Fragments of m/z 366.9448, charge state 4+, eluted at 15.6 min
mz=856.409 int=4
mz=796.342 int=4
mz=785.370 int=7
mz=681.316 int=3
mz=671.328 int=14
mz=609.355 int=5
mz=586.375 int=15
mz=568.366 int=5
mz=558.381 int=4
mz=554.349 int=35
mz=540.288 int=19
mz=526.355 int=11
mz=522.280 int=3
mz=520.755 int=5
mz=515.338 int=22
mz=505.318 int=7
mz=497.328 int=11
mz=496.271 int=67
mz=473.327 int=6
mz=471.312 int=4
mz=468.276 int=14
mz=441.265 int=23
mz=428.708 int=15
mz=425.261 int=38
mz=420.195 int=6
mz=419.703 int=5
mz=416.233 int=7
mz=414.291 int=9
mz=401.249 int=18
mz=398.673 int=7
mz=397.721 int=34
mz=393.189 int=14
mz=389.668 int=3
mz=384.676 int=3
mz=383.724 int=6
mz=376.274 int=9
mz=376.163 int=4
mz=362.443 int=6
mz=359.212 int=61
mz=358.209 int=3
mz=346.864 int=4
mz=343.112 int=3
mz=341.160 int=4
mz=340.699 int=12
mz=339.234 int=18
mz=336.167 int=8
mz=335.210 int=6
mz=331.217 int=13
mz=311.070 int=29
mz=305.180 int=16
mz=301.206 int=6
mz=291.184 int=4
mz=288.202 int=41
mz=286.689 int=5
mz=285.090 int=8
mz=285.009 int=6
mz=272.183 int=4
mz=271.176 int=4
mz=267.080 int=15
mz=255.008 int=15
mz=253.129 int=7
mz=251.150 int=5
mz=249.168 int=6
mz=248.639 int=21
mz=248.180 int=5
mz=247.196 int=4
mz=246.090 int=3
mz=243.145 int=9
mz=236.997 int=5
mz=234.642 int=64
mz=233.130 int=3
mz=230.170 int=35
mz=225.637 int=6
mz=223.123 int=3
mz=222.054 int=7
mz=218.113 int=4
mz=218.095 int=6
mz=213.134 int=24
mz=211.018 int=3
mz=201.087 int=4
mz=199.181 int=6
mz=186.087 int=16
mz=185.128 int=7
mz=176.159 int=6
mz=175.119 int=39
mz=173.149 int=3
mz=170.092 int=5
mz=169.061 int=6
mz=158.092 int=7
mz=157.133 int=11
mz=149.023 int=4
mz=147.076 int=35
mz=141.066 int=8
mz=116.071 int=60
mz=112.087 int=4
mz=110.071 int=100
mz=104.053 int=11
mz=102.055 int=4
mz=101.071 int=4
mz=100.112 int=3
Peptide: [TMT6plex]-EHLANMDHLR (99%)
Chemical formula: C59[13C]4H102N19[15N]O18S
Calculated mass: 1463.7506 Da
Share of listed intensity explained: 54%
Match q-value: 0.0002
Protein's organism: Oceanidesulfovibrio marinus
Precursor neutral mass: 1463.750 Da
Annotated peaks:
mz,ion
110.071,imm. H
496.271,b(2)
359.212,b(1)
288.202,y(2)
175.119,y(1)
425.261,y(3)
230.170,tag ion
397.721,b(5)^2
213.134,y(3)^2
248.639,b(2)^2
540.288,y(4)
186.087,AN internal
305.180,b(3)^2
428.708,y(7)^2
468.276,a(2)
671.328,y(5)
393.189,y(6)^2
331.217,a(1)
340.699,b(4)^2
157.133,LA-CO internal
104.053,imm. M
336.167,y(5)^2
785.370,y(6)
158.092,y(1)-NH3
185.128,LA internal
362.443,precursor-H2O^4
420.195,y(7)-NH3^2
218.095,NM-CO internal
609.355,b(3)
251.150,HL internal
419.703,y(7)-H2O^2
520.755,b(7)^2
856.409,y(7)
102.055,imm. E
112.087,imm. R-NH3
271.176,y(2)-NH3
246.090,NM internal
522.280,y(4)-H2O
384.676,y(6)-NH3^2

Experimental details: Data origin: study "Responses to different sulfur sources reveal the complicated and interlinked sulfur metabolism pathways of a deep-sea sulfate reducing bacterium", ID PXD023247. This sample is of Oceanidesulfovibrio marinus origin. Sample details: run type: fraction series; strain: CS1; material: cells. The proteins underwent trypsin digestion. Run on Q Exactive Plus, fragmented with HCD.